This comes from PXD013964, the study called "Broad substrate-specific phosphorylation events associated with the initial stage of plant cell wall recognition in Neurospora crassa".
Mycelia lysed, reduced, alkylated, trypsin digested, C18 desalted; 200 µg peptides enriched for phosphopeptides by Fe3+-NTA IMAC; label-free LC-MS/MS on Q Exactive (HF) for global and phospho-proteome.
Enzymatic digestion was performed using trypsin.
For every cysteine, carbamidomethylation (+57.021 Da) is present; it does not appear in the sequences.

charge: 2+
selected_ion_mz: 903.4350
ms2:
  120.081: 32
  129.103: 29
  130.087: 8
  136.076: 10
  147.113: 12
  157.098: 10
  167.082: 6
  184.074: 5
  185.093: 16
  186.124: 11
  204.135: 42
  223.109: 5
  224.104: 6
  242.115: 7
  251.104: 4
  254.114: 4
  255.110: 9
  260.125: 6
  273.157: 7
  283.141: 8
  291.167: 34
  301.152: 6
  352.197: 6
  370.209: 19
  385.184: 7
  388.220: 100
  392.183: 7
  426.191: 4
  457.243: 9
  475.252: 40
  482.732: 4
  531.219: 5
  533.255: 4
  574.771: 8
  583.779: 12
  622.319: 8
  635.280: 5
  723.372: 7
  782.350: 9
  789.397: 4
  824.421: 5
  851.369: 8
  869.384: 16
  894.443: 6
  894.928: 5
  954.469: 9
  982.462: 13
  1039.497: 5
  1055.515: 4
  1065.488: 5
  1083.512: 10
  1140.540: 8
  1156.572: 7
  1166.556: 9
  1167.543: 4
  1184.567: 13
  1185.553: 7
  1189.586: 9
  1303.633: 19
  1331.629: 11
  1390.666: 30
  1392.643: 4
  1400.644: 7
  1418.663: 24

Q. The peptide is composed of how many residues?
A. Its length is 16 residues.

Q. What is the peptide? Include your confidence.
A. (+42.01)-ADRYSFSLTTFSPSGK
Confidence in the match: 0.99

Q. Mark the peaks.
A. Imm-F (120.081), y1-H2O (129.103), y1-NH3 (130.087), Imm-Y (136.076), y1 (147.113), int SP-CO (157.098), int SP-H2O (167.082), int SP (185.093), y2-H2O (186.124), y2 (204.135), int YS-CO (223.109), int PSG-H2O (224.104), int PSG (242.115), int YS (251.104), y3-H2O (273.157), y3 (291.167), y4-H2O (370.209), b3 (385.184), y4 (388.220), y5-H2O (457.243), y5 (475.252), b8-H2O++ (482.732), b4-NH3 (531.219), b9-H2O++ (533.255), b10-H2O++ (583.779), y6 (622.319), b5 (635.280), y7 (723.372), b6 (782.350), y14++ (789.397), y8 (824.421), b7-H2O (851.369), b7 (869.384), prec-H2O++ (894.443), prec-NH3++ (894.928), a8 (954.469), b8 (982.462), a9 (1055.515), b9 (1083.512), a10 (1156.572), b10-H2O (1166.556), b10-NH3 (1167.543), b10 (1184.567), a11 (1303.633), b11 (1331.629), a12 (1390.666), b12-H2O (1400.644), b12 (1418.663)

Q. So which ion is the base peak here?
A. The identity of the m/z 388.220 peak is y4: the last 4 residues (PSGK), charge 1+.

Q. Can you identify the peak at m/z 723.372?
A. m/z 723.372 corresponds to y7, i.e. the last 7 residues (TFSPSGK), charge 1+.

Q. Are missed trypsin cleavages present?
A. The enzyme failed to cut after R3, giving a count of 1.

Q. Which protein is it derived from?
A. Probable proteasome subunit alpha type-2 (pca-2, Q8X077), residues 2 to 17.